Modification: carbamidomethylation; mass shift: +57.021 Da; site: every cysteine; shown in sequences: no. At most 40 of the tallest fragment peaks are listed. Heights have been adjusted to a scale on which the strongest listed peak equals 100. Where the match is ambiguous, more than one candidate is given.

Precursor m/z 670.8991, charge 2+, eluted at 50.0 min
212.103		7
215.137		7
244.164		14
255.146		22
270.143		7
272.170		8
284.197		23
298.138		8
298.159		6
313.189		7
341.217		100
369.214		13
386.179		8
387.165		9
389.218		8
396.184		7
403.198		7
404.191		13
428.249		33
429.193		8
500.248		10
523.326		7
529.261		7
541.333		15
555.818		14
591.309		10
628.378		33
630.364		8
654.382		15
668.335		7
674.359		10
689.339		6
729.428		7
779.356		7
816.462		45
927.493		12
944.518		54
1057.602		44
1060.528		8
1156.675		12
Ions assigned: y2 +PK = 244.16 | y3 +P = 341.22 | y4 +S = 428.25 | y5 +I = 541.33 | y7 +FQ = 816.46 | y8 +Q = 944.52 | y9 +I = 1057.60 | y10 +V = 1156.68 | b3 +IAV = 284.20 | y5-H2O = 523.33 | y8-NH3 = 927.49 | int. IQF = 389.22 | int. QFQ = 404.19
Leading candidate: IAVIQFQISPPK (prob. 99%)
Modifications: none
Molecular formula: C64H105N15O16
Monoisotopic mass: 1339.7864 Da
Mass error: -2.0 ppm
Backbone bonds with an ion: 8 of 11
Measured neutral mass: 1339.784 Da
Order not fixed by the main ion series: I1-A2, F6-Q7, P11-K12

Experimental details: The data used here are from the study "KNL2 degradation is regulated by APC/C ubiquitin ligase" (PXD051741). Sampled organism(s): Arabidopsis thaliana. Experimental condition: extract: IgG bead affinity purification, in-gel tryptic digest. The digest was prepared with trypsin. Instrument = maXis.